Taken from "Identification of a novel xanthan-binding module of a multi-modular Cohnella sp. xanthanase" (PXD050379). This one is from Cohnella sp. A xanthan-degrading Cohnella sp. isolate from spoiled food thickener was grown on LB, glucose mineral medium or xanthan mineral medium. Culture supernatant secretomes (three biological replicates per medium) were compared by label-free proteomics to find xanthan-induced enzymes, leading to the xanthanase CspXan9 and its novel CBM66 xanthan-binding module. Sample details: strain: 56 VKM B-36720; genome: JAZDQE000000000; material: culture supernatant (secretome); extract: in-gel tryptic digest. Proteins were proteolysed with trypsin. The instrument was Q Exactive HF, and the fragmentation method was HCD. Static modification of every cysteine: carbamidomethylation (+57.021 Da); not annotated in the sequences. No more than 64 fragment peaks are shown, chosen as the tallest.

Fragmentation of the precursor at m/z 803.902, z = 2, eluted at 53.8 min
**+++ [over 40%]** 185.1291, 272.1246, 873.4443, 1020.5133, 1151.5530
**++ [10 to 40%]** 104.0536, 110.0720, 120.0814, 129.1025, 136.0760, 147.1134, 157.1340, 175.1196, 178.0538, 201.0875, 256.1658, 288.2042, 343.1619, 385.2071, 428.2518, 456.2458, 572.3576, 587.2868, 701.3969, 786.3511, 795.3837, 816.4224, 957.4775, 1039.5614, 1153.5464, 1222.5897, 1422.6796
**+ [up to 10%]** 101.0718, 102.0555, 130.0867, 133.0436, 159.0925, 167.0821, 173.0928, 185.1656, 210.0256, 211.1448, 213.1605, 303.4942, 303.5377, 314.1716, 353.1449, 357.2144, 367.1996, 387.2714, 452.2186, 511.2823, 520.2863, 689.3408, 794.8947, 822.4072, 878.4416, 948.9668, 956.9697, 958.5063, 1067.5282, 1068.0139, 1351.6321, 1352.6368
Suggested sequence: AIAEAMFGDENAVIR - 50% / ALAEAMFGDENAVIR - 50%
Measured neutral mass: 1605.789 Da
Identified fragments under the best match: 102.06 -> imm E | 104.05 -> imm M | 120.08 -> imm F | 157.13 -> a_2 | 173.09 -> int. AE-CO | 175.12 -> y_1 | 185.13 -> b_2 | 185.17 -> int. VI-CO | 201.09 -> int. AE | 213.16 -> int. VI | 256.17 -> b_3 | 272.12 -> int. AEA | 288.20 -> y_2 | 314.17 -> int. IAE | 357.21 -> a_4 | 367.20 -> b_4-H2O | 385.21 -> b_4 | 387.27 -> y_3 | 428.25 -> a_5 | 456.25 -> b_5 | 572.36 -> y_5 | 587.29 -> b_6 | 701.40 -> y_6 | 794.89 -> prec-H2O++ | 795.38 -> prec-NH3++ | 816.42 -> y_7 | 873.44 -> y_8 | 1020.51 -> y_9 | 1151.55 -> y_10 | 1222.59 -> y_11 | 1351.63 -> y_12 | 1352.64 -> y_12 isotope | 1422.68 -> y_13